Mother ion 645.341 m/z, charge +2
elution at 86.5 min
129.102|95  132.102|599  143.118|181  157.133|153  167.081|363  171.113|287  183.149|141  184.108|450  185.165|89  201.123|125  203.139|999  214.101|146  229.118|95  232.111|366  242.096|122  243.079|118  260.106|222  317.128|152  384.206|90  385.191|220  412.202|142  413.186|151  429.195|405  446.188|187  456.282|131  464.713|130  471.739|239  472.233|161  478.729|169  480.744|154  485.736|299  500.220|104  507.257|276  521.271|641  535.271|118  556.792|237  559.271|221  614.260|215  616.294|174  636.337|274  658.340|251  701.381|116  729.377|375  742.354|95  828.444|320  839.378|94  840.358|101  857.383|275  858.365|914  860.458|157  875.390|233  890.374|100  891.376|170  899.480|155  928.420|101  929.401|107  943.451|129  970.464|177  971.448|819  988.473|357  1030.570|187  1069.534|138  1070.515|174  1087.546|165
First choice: QMGLSDKDIVAL (near certain, 99%)
Share of listed intensity explained: 58% | Bond coverage: 6 of 11 | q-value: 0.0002 | Termini: one end was not made by the enzyme | Stretches of unproven order: Q1-M2, L4-D8
Annotation:
203.14  y2
858.37  b8-NH3
971.45  b9-NH3
132.10  y1
429.20  b8-H2O 2+
232.11  a2
988.47  b9
485.74  b9-H2O 2+
171.11  internal-GL
857.38  b8-H2O
636.34  prec-H2O 2+
875.39  b8
260.11  b2
614.26  b6-H2O
446.19  internal-SDKD
1030.57  y10
143.12  internal-GL-CO
970.46  b9-H2O
1070.52  b10-NH3
1087.55  b10
317.13  b3
413.19  b4-NH3
412.20  b4-H2O
1069.53  b10-H2O
456.28  internal-KDIV
201.12  internal-LS
242.10  b2-H2O
535.27  b10-H2O 2+
243.08  b2-NH3
500.22  b5-NH3
742.35  b7-H2O
229.12  internal-DI

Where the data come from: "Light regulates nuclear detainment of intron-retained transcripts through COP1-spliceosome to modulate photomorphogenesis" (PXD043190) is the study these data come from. The sample analysed here came from Arabidopsis thaliana. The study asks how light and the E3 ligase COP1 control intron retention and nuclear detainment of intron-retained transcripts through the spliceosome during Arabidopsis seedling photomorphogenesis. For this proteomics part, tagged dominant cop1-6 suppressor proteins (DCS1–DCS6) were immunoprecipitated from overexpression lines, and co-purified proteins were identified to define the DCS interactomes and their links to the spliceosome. Recorded for this sample: genotype: DCS2 overexpression (YFP tag); treatment: immunoprecipitation bait DCS2 (YFP tag). Cleavage enzyme: trypsin. Fragment spectra were generated by HCD and measured on Orbitrap Fusion.